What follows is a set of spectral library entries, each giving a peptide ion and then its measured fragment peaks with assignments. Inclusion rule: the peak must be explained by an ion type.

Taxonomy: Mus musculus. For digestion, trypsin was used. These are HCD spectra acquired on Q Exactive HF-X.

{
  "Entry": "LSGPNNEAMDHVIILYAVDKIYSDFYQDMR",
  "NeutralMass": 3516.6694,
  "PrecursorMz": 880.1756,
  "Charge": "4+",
  "productMz": [110.072,120.081,136.076,173.129,201.123,240.135,244.129,306.159,583.744,633.282,689.826,712.310,733.348,859.374,875.912,957.441,1013.982,1061.433,1070.518,1087.521,1106.534,1127.073,1135.537,1224.499,1337.590],
  "i": [18.27,20.63,41.55,44.97,36.91,18.42,29.22,87.94,23.58,32.30,29.44,22.97,17.96,32.59,32.69,49.05,38.04,57.96,38.16,18.10,38.31,48.93,24.37,100.00,36.57],
  "ion": ["Imm-H","Imm-F","Imm-Y","a2","b2","b3-H2O","int DK","y2","b11 2+","b12 2+","b13 2+","y5","y11 2+","y6","y14 2+","y15 2+","y16 2+","y8","y17 2+","y27 3+","y28 3+","y18 2+","y29 3+","y9","y10"]
}
Certainty: 99%